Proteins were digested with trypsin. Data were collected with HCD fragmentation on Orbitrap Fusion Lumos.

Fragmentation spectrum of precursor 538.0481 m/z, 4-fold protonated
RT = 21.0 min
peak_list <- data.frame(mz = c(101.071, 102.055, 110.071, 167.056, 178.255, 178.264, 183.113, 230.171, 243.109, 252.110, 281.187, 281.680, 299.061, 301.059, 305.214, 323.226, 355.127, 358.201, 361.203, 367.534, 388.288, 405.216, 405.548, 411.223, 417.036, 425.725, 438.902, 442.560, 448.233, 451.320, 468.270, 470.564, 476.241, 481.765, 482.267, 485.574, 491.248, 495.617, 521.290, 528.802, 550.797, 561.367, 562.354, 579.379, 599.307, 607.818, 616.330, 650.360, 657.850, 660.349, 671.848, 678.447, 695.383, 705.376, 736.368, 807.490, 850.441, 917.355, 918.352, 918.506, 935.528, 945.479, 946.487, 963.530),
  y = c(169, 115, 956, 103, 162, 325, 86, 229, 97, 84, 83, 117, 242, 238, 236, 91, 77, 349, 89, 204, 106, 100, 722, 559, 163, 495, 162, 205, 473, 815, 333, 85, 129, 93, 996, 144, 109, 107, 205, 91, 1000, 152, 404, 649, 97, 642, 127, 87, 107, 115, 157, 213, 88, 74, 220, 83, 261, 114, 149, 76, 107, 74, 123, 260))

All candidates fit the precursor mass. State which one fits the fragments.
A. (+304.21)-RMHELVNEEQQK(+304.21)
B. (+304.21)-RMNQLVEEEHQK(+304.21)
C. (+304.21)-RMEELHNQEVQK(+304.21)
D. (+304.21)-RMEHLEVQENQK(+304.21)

C
b and y ions matched to peaks: 2 for A, 2 for B, 17 for C and 5 for D.

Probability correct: 99%
Explained peaks: b6++ at 550.797, b5++ at 482.267, imm. H at 110.071, y1+ at 451.320, b7+++ at 405.548, y2+ at 579.379, b7++ at 607.818, b4++ at 425.725, b8+++ at 448.233, y2-NH3+ at 562.354, b4+ at 850.441, b5+ at 963.530, intact tag at 305.214, b9++ at 736.368, y3+ at 678.447, b6+++ at 367.534, imm. Q at 101.071, b8++ at 671.848, y2-H2O+ at 561.367, y2-NH3++ at 281.680, imm. E at 102.055, b9+++ at 491.248, a5+ at 935.528, internal NQ at 243.109, b7-NH3++ at 599.307, b3++ at 361.203, internal HN at 252.110, y4+ at 807.490